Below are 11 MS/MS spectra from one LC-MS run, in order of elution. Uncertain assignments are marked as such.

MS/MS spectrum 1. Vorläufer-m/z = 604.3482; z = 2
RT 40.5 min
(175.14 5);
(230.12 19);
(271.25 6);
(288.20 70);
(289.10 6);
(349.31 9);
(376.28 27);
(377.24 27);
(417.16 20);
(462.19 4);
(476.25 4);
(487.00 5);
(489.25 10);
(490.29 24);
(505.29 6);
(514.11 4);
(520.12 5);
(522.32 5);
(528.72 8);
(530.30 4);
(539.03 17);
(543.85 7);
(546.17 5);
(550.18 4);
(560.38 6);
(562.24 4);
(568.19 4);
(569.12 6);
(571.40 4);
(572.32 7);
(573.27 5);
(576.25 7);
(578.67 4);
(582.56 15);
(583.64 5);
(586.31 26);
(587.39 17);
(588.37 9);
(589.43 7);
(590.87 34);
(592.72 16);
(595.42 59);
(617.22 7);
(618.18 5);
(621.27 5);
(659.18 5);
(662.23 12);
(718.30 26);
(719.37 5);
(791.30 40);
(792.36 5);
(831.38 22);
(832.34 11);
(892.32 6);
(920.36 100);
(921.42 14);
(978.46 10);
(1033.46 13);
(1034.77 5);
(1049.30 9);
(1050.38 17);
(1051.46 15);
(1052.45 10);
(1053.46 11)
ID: (+229.16)-FITAEELR (prob. 0.99)
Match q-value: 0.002
Protein match: Alpha-actinin-4 (ACTN4, O43707)
Specificity: one end was not made by the enzyme
Residues the ladder does not order: none
Explained peaks: 175.14: y_1, 271.25: y_2-NH3, 288.20: y_2, 349.31: a_1, 377.24: b_1, 417.16: y_3, 462.19: a_2, 490.29: b_2, 546.17: y_4, 595.42: precursor-H2O 2+, 617.22: y_5, 662.23: b_4, 718.30: y_6, 719.37: y_6 M+1, 791.30: b_5, 792.36: b_5 M+1, 831.38: y_7, 832.34: y_7 M+1, 920.36: b_6, 921.42: b_6 M+1, 1033.46: b_7

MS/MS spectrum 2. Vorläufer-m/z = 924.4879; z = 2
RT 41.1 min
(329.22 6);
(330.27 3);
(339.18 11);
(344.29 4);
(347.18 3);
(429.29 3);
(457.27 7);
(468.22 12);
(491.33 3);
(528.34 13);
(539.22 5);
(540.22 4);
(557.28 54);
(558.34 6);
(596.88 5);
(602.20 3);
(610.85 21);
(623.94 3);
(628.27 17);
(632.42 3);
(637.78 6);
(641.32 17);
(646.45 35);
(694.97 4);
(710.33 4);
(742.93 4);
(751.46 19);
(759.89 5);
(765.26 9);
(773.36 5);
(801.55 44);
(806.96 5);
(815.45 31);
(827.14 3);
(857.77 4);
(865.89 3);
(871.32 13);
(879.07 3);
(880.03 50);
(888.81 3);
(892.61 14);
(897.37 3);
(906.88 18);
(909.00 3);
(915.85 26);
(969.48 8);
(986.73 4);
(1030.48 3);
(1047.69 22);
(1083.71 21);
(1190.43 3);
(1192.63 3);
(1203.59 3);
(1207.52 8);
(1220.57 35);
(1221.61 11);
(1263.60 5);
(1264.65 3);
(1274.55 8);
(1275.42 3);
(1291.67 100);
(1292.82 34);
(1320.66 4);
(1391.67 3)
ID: (+229.16)-NLALC(+57.02)PANHAPLQEA (prob. 0.99)
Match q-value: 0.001
Protein match: Junction plakoglobin (JUP, P14923)
Specificity: one end was not made by the enzyme
Residues the ladder does not order: P6-A7, P11-L12
Explained peaks: 329.22: y_3-H2O, 344.29: b_1, 347.18: y_3, 429.29: a_2, 457.27: b_2, 528.34: b_3, 539.22: y_5-H2O, 557.28: y_5, 558.34: y_5 M+1, 610.85: b_9 2+, 628.27: y_6, 641.32: b_4, 646.45: b_10 2+, 751.46: b_12 2+, 765.26: y_7, 773.36: a_5, 801.55: b_5, 815.45: b_13 2+, 880.03: b_14 2+, 969.48: b_7, 1030.48: y_10-NH3, 1047.69: y_10, 1083.71: b_8, 1190.43: y_11-NH3, 1192.63: a_9, 1203.59: b_9-NH3, 1207.52: y_11, 1220.57: b_9, 1221.61: b_9 M+1, 1274.55: b_10-NH3, 1275.42: b_10-NH3 M+1, 1291.67: b_10, 1292.82: b_10 M+1, 1320.66: y_12, 1391.67: y_13

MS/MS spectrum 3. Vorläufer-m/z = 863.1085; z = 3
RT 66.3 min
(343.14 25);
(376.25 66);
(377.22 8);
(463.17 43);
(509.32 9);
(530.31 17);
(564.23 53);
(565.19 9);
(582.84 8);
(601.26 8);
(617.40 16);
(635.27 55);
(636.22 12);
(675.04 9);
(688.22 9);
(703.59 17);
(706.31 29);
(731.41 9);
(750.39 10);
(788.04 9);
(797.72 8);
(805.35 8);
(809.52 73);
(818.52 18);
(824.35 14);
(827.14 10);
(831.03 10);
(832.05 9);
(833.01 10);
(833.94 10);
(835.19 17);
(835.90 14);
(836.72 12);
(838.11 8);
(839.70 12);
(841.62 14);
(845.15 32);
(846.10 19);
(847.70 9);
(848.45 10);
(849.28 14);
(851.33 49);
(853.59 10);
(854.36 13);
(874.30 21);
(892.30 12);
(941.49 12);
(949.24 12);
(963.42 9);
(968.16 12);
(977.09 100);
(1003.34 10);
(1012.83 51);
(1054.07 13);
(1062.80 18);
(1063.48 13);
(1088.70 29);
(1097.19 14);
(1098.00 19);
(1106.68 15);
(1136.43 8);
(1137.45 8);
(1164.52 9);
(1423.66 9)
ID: unknown

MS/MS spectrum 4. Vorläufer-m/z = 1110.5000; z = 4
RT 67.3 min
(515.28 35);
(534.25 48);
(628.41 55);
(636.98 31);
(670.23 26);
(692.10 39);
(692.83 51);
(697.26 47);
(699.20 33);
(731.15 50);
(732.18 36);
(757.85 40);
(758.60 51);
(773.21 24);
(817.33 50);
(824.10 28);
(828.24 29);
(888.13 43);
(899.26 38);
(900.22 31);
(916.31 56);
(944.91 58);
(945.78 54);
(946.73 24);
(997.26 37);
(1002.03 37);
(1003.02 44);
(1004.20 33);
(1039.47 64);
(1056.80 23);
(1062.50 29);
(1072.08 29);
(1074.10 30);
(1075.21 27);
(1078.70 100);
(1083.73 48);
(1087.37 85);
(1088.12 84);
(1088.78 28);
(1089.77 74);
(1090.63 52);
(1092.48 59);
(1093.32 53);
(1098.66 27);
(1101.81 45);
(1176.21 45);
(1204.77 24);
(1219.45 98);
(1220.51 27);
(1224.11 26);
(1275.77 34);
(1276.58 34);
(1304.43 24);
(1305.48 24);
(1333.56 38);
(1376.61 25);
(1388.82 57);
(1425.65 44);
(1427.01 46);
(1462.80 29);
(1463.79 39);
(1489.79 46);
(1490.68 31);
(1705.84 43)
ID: (+229.16)-NYYFVSHDQMMQDISN(+0.98)NEYLEYGSHEDAMYGTK(+229.16) (prob. 0.30); (+229.16)-NYYFVSHDQMMQDISNN(+0.98)EYLEYGSHEDAMYGTK(+229.16) (prob. 0.30); (+229.16)-NYYFVSHDQ(+0.98)MMQDISNNEYLEYGSHEDAMYGTK(+229.16) (prob. 0.15); (+229.16)-NYYFVSHDQMMQDISNNEYLEYGSHEDAMYGTK(+229.16) with an M+1 precursor (prob. 0.10)
Protein match: Peripheral plasma membrane protein CASK (CASK, O14936)
Explained peaks (best match): 534.25: y_3, 628.41: b_8 2+, 670.23: b_3, 697.26: y_4, 757.85: b_10 2+, 817.33: b_4, 828.24: y_5, 899.26: y_6, 916.31: b_5, 944.91: b_13 2+, 1062.50: y_25 3+, 1176.21: y_18 2+, 1204.77: b_28 3+, 1219.45: y_19 2+, 1224.11: b_18 2+, 1276.58: y_20 2+, 1305.48: b_19 2+, 1333.56: y_21 2+, 1427.01: b_21 2+, 1462.80: y_23 2+

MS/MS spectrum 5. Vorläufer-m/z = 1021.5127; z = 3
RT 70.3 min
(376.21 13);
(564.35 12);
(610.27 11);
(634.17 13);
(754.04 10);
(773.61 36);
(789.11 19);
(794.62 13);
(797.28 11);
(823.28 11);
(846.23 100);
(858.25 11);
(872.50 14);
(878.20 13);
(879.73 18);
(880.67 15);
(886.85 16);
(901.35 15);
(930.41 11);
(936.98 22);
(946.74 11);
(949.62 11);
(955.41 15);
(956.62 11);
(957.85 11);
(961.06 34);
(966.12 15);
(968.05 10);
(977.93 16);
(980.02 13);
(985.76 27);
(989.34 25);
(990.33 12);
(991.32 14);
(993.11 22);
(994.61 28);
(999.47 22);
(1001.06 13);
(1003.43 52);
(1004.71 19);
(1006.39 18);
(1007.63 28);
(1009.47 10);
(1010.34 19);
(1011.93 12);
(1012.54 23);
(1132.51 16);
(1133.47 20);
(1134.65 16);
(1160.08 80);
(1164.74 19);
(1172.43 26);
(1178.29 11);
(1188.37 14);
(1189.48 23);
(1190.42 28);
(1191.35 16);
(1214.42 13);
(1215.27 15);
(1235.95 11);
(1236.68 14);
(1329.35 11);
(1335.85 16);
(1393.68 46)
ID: (+229.16)-SFAFDNVGYEGGLDGLGPSSQVATSTVR with an M+2 precursor (prob. 0.75)
Explained peaks: 634.17: y_6, 794.62: y_16 2+, 797.28: b_5, 823.28: y_17 2+, 930.41: y_9-H2O, 1004.71: b_18-H2O 2+, 1010.34: b_7, 1132.51: y_11, 1164.74: b_21 2+, 1189.48: y_12, 1190.42: y_24 2+, 1214.42: b_22 2+, 1393.68: b_26 2+

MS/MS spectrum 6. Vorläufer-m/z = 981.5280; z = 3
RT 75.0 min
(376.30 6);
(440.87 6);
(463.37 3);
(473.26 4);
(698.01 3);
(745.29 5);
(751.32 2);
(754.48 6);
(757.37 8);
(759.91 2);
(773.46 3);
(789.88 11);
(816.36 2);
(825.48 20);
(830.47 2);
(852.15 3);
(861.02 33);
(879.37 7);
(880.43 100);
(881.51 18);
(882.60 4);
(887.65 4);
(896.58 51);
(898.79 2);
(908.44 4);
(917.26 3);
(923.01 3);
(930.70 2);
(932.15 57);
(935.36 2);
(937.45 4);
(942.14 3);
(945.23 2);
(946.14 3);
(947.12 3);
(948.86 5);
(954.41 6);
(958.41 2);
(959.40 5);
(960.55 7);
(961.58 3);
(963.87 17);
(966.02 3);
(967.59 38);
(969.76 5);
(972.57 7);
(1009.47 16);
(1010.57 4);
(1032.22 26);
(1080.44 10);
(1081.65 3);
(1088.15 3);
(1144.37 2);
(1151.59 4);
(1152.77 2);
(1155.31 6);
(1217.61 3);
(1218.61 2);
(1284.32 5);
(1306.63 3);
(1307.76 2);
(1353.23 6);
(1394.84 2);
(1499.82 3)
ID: (+229.16)-GTLGAQPDGEPAALAAAAAAEPPFYK(+229.16) (prob. 0.90)
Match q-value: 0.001
Protein match: Insulin receptor substrate 4 (IRS4, O14654)
Specificity: one end was not made by the enzyme
Residues the ladder does not order: G1-Q6, P7-L14, P22-Y25
Explained peaks: 376.30: y_1, 473.26: a_3, 754.48: b_14 2+, 757.37: b_6, 789.88: b_15 2+, 816.36: b_16-H2O 2+, 825.48: b_16 2+, 861.02: b_17 2+, 880.43: y_5, 881.51: y_5 M+1, 896.58: b_18 2+, 932.15: b_19 2+, 967.59: b_20 2+, 1009.47: y_6, 1010.57: y_6 M+1, 1032.22: b_21 2+, 1080.44: y_7 or b_22 2+, 1151.59: y_8, 1152.77: y_8 M+1, 1306.63: b_12-NH3, 1307.76: b_12-NH3 M+1

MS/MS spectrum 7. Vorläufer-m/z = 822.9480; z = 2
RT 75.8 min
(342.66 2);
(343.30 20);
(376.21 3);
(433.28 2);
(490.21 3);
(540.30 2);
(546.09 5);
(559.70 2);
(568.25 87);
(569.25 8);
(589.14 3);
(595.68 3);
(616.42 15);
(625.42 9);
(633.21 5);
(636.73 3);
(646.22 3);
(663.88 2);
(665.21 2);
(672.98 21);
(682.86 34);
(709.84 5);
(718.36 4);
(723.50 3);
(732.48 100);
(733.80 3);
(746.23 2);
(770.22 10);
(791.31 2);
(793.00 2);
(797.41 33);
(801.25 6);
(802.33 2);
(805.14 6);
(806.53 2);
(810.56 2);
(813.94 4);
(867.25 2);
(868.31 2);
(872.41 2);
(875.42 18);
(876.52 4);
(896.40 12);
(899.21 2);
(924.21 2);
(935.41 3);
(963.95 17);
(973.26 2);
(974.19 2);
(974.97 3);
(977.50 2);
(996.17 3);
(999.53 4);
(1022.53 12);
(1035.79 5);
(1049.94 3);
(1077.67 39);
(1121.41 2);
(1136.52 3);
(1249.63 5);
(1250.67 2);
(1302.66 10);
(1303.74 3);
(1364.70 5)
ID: (+229.16)-LPQPPIC(+57.02)TIDVY (prob. 0.99)
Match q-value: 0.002
Specificity: one end was not made by the enzyme
Residues the ladder does not order: P2-Q3, P5-I6, C7-T8, V11-Y12
Explained peaks: 343.30: b_1, 540.30: a_3, 568.25: b_3, 569.25: b_3 M+1, 665.21: b_4, 770.22: y_6, 813.94: precursor-H2O 2+, 875.42: b_6, 876.52: b_6 M+1, 1077.67: y_9, 1136.52: b_8, 1249.63: b_9, 1250.67: b_9 M+1, 1302.66: y_11, 1303.74: y_11 M+1, 1364.70: b_10

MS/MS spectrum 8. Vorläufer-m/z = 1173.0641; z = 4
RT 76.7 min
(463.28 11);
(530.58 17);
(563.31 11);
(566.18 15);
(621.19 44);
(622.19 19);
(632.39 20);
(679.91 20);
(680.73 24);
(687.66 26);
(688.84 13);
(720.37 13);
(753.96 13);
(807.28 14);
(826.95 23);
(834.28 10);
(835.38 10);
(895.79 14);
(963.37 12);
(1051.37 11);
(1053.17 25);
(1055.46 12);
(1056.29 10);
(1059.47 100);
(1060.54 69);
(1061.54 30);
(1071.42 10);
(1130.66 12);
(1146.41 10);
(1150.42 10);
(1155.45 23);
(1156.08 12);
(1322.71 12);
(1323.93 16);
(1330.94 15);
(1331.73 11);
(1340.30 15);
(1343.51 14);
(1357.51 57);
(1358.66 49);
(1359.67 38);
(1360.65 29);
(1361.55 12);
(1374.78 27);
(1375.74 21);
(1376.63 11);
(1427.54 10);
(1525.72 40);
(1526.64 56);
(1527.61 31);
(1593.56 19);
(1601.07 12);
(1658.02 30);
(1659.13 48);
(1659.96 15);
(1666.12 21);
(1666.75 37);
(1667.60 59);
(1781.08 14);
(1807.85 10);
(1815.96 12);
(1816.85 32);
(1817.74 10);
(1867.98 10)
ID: (+229.16)-AFDEDEDDPYVPM(+15.99)RPGVATPLVSSSDYMPMAPQNVSASK(+229.16) with an M+1 precursor (prob. 0.50); (+229.16)-AFDEDEDDPYVPMRPGVATPLVSSSDYM(+15.99)PMAPQNVSASK(+229.16) with an M+1 precursor (prob. 0.30); (+229.16)-AFDEDEDDPYVPMRPGVATPLVSSSDYMPM(+15.99)APQNVSASK(+229.16) with an M+1 precursor (prob. 0.10)
Localization is not certain.
Protein match: Insulin receptor substrate 4 (IRS4, O14654)
Explained peaks (best match): 463.28: y_2, 563.31: b_3, 621.19: y_4, 622.19: y_4 M+1, 632.39: b_9 2+, 679.91: y_11 2+, 720.37: y_5, 807.28: b_5, 826.95: y_13 2+, 834.28: y_6, 963.37: b_14 2+, 1051.37: b_7, 1059.47: y_8, 1060.54: y_8 M+1, 1130.66: y_9, 1330.94: b_22 2+, 1525.72: b_11, 1666.12: b_28 2+, 1867.98: y_33-H2O 2+

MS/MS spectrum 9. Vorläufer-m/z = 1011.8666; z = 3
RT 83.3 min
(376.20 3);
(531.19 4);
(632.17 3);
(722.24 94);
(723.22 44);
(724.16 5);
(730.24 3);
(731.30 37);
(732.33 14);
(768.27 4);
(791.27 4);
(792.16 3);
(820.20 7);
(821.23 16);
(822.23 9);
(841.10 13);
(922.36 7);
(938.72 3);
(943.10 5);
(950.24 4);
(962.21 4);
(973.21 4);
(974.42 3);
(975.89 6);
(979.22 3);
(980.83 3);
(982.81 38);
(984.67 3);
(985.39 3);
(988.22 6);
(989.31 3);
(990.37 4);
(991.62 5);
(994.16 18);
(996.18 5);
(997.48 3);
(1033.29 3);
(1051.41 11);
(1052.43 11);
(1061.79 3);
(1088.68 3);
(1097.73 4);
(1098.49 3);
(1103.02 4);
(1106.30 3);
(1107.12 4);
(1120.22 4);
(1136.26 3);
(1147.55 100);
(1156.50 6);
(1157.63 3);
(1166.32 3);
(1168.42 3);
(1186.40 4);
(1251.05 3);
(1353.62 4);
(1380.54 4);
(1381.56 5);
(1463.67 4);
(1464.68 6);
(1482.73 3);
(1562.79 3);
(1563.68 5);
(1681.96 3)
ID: (+229.16)-TTVTVPNDGGPIEAVSTIETVPYWTR with an M+1 precursor (prob. 0.90)
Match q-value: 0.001
Protein match: Rac GTPase-activating protein 1 (RACGAP1, Q9H0H5)
Residues the ladder does not order: T1-V3, N7-I12, E13-A14, S16-I18, P22-R26
Explained peaks: 531.19: b_3, 632.17: b_4, 722.24: y_5, 723.22: y_5 M+1, 731.30: b_5, 732.33: b_5 M+1, 791.27: b_14 2+, 821.23: y_6, 822.23: y_6 M+1, 841.10: b_15 2+, 922.36: y_7, 982.81: b_18-H2O 2+, 1033.29: y_8-H2O, 1051.41: y_8, 1103.02: y_20 2+, 1353.62: a_12, 1381.56: b_12, 1563.68: b_14-H2O

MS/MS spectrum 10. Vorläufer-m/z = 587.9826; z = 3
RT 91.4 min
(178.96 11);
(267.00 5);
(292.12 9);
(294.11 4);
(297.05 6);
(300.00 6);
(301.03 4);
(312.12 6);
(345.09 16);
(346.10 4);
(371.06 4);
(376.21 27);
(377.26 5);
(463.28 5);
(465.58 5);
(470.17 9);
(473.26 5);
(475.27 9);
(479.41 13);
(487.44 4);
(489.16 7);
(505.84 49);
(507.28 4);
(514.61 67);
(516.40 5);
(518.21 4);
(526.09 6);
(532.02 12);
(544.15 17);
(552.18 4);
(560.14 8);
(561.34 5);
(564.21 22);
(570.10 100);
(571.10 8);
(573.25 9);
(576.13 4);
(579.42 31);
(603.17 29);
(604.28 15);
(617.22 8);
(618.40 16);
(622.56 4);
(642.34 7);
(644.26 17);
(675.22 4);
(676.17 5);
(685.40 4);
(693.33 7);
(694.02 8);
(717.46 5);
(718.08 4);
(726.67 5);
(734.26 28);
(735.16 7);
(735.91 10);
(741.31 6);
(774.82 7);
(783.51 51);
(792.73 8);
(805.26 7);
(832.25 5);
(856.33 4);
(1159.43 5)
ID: (+229.16)-IADIVDTAMPITIC(+57.02) (prob. 0.90)
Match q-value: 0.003
Protein match: Type-1 angiotensin II receptor (AGTR1, P30556)
Specificity: one end was not made by the enzyme
Residues the ladder does not order: I1-I4, P10-I11
Explained peaks: 178.96: y_1, 292.12: y_2, 470.17: b_7-H2O 2+, 479.41: b_7 2+, 505.84: b_8-H2O 2+ or y_4, 514.61: b_8 2+, 603.17: y_5, 604.28: y_5 M+1, 642.34: b_4, 685.40: b_11 2+, 734.26: y_6, 735.16: y_6 M+1, 735.91: b_12 2+, 741.31: b_5, 783.51: b_13-H2O 2+, 792.73: b_13 2+, 805.26: y_7, 856.33: b_6, 1159.43: b_9

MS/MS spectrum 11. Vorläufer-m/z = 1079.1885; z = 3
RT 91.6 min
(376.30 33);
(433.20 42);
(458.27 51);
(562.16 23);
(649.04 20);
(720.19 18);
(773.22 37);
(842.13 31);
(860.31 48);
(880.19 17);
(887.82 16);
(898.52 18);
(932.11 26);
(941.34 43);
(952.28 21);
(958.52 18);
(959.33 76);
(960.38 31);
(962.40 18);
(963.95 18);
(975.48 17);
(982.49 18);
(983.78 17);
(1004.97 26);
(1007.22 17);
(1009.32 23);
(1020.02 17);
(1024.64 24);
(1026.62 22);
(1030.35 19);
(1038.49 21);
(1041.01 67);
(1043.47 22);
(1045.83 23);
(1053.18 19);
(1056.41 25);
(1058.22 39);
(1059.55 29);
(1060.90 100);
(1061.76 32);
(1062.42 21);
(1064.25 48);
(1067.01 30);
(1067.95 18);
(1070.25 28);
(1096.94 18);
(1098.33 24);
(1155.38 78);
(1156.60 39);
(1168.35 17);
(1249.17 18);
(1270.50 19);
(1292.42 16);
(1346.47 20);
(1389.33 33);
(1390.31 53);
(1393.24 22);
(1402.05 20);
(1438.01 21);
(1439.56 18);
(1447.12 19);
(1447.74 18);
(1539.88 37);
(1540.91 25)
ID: (+229.16)-LDSVESVLPYEYTAFDFC(+57.02)QASEGK(+229.16) with a sodium ion in place of a proton (+21.982 Da); the site is not settled (prob. 0.90)
Protein match: Transmembrane 9 superfamily member 2 (TM9SF2, Q99805)
Explained peaks: 376.30: y_1, 433.20: y_2, 458.27: b_2, 562.16: y_3, 649.04: y_4, 720.19: y_5, 773.22: b_5, 860.31: b_6, 887.82: y_13 2+, 941.34: b_7-H2O, 952.28: y_14 2+, 959.33: b_7, 960.38: b_7 M+1, 1041.01: b_16 2+, 1155.38: y_8, 1292.42: y_9, 1346.47: y_21 2+, 1389.33: y_22 2+, 1393.24: b_22-H2O 2+, 1402.05: b_22 2+, 1439.56: y_10, 1447.12: y_23 2+

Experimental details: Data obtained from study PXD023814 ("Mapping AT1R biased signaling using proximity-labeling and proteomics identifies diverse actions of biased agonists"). The sample was sourced from Homo sapiens. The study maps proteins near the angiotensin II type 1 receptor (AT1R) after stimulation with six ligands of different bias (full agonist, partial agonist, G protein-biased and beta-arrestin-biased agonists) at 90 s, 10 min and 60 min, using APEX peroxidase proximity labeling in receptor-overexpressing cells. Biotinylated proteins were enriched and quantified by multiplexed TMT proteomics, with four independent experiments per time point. Experimental condition: material: cells (streptavidin-enriched proximity-labeled proteins); genotype: doxycycline-inducible AT1R-APEX overexpression; extract: biotin-streptavidin enrichment; method: TMT multiplexed labeling, Orbitrap. Peptides were produced with trypsin as the protease. Fragmentation: CID. Fragment m/z values are accurate only to about 0.5.